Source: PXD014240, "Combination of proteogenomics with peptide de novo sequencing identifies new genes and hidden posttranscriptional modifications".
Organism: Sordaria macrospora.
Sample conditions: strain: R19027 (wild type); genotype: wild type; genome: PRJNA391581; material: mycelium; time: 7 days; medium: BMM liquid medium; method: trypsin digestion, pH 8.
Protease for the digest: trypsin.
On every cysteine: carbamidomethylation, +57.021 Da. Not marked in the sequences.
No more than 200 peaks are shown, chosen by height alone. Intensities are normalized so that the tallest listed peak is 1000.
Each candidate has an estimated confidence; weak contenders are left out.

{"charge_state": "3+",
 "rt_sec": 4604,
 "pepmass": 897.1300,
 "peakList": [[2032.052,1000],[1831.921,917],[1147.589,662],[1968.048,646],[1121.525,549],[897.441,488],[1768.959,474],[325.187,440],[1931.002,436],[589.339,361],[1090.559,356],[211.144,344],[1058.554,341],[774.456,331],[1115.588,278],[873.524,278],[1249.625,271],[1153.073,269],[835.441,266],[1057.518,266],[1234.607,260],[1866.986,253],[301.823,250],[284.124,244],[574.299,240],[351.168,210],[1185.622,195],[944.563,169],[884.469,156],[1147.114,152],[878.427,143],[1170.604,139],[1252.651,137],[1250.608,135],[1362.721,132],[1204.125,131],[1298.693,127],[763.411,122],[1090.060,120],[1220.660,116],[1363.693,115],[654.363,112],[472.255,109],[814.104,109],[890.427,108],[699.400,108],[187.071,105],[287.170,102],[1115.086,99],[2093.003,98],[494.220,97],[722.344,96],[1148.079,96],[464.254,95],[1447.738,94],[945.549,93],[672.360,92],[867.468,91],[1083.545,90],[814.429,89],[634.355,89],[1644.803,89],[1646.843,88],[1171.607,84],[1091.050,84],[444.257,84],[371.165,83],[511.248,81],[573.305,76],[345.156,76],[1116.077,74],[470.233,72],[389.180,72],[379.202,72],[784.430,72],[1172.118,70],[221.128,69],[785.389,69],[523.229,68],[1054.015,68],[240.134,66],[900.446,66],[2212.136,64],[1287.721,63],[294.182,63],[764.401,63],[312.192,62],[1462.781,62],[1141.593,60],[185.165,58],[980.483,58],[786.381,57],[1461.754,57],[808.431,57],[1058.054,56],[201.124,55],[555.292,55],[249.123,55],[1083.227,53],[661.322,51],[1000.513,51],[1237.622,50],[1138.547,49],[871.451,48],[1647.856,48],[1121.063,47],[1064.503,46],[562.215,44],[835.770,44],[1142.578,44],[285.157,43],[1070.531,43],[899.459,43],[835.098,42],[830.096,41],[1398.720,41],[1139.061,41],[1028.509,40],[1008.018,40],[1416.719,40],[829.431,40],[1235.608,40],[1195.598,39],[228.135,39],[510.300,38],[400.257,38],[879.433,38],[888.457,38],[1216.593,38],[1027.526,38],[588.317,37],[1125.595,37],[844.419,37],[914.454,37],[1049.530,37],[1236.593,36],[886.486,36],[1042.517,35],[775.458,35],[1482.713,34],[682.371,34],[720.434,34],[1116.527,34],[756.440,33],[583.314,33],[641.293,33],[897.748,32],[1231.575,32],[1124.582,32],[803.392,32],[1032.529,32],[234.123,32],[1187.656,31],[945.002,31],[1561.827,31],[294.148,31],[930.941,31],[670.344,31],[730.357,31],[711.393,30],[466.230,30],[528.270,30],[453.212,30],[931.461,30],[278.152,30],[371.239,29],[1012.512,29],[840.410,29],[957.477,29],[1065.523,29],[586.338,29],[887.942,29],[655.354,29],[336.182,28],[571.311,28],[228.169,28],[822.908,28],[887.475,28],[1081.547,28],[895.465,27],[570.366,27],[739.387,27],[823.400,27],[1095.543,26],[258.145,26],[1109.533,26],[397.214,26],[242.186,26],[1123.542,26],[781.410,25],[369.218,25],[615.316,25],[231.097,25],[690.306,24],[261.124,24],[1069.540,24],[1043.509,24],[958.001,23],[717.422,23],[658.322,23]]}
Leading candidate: GEPLNFTVGQGQVIKGWDEGLLGM(ox)K, probability 99%
PTMs: oxidation on M24
Elemental formula: C120H189N31O37S
Calculated mass: 2688.3581 Da
Cleavages seen: 20 of 24
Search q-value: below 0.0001
Protein's organism: Sordaria macrospora
Peaks accounted for:
ion	m/z
y2 +M(ox)K	294.15
y3 +G	351.17
y4 +L	464.25
y6 +GL	634.36
y7 +E	763.41
y8 +D	878.43
y9 +W	1064.50
y10 +G	1121.53
y11 +K	1249.63
y12 +I	1362.72
y13 +V	1461.75
y15 +GQ	1646.84
y16++ +Q	887.94
y17 +G	1831.92
y18 +V	1931.00
y19 +T	2032.05
y20++ +F	1090.06
y23+++ +PLN	835.10
b2 +GE	187.07
b3 +P	284.12
b4 +L	397.21
b5 +N	511.25
b6 +F	658.32
b19++	1028.51
y3-CH4SO	287.17
y4-CH4SO	400.26
y7-CH4SO	699.40
y8-CH4SO	814.43
y9-CH4SO	1000.51
y11-CH4SO	1185.62
y18-NH3++	957.48
y19-CH4SO	1968.05
y19-NH3++	1008.02
y20-NH3++	1081.55
y21-NH3++	1138.55
b4-H2O	379.20
b5-NH3	494.22
b6-NH3	641.29
b8-H2O	840.41
int. TVG-H2O	240.13
int. TVG	258.15
int. VGQ	285.16
int. PLN	325.19
int. GQGQ	371.17
int. PLNF	472.26
int. PLNFT	573.31
y8 M+1	879.43
y15 M+1	1647.86